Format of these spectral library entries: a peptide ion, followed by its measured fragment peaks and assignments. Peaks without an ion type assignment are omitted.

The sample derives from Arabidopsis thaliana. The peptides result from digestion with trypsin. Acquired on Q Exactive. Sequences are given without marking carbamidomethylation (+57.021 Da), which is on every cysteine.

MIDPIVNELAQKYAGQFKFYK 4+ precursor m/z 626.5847
```
    mz:536.7964 ab:6.15 y_18 4+
    mz:553.3005 ab:4.81 int PIVNE
    mz:576.3000 ab:3.96 y_9 2+
    mz:585.3469 ab:5.02 y_4
    mz:640.3480 ab:6.65 y_10 2+
    mz:645.3527 ab:6.48 y_16 3+
    mz:704.3777 ab:4.31 y_11 2+
    mz:715.3915 ab:23.40 y_18 3+
    mz:732.4061 ab:6.25 y_5
    mz:739.8899 ab:18.81 y_12 2+
    mz:796.4426 ab:21.31 y_13 2+
    mz:860.9549 ab:17.43 y_14 2+
    mz:908.9688 ab:9.51 y_15-H2O 2+
    mz:917.9813 ab:77.88 y_15 2+
    mz:959.0075 ab:9.62 y_16-NH3 2+
    mz:967.5164 ab:100.00 y_16 2+
    mz:988.5297 ab:25.15 y_8
    mz:1024.0592 ab:27.00 y_17 2+
    mz:1072.5795 ab:11.91 y_18 2+
    mz:1151.5934 ab:41.92 y_9
    mz:1279.6862 ab:22.66 y_10
    mz:1407.7465 ab:8.22 y_11
    mz:1478.7803 ab:18.73 y_12
```
ID confidence: 99%

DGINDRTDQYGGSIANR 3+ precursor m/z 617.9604
```
    mz:560.3156 ab:9.95 y_5
    mz:674.3599 ab:94.34 y_7
    mz:726.8470 ab:5.95 y_13 2+
    mz:775.3610 ab:34.42 y_14-NH3 2+
    mz:783.8687 ab:100.00 y_14 2+
    mz:837.4227 ab:31.35 y_8
    mz:887.3922 ab:34.86 b_8
    mz:1015.4508 ab:49.34 b_9
```
ID confidence: 99%